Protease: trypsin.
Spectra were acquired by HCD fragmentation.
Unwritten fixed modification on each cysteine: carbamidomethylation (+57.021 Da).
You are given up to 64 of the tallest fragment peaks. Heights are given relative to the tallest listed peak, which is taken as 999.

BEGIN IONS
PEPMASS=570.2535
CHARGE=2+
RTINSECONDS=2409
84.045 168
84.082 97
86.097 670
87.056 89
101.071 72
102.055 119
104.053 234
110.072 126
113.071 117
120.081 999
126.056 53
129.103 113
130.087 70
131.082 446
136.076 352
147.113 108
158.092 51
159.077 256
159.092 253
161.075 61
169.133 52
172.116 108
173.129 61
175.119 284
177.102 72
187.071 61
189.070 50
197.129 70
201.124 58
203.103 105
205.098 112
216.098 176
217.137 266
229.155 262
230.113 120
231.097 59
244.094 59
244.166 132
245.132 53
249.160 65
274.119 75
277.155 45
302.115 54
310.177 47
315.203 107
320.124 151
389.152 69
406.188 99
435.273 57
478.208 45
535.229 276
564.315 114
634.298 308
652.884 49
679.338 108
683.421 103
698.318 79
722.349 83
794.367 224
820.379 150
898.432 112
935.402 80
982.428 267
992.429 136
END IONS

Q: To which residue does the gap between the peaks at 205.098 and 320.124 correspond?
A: The gap is 115.026, which matches aspartate (D), residue mass 115.027.

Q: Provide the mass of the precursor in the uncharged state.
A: 1138.492 Da, the result of (m/z minus 1.00728) times 2.

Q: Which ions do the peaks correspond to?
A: 175.12 -> y1, 406.19 -> y3, 535.23 -> y4, 634.30 -> y5, 820.38 -> y6, 935.40 -> y7, 992.43 -> y8, 205.10 -> b2, 320.12 -> b3, 158.09 -> y1-NH3, 302.12 -> b3-H2O, 177.10 -> a2, 389.15 -> int. VEC, 84.05 -> E-H2O immonium, 102.06 -> E immonium, 120.08 -> F immonium, 159.09 -> W immonium

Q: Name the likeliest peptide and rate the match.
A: FGDWVECAR
ID confidence: 99%

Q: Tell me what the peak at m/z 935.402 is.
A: The peak at m/z 935.402 is the ion y7, which here means the last 7 residues (DWVECAR), charge 1+.

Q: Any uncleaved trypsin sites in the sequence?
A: Count: 0.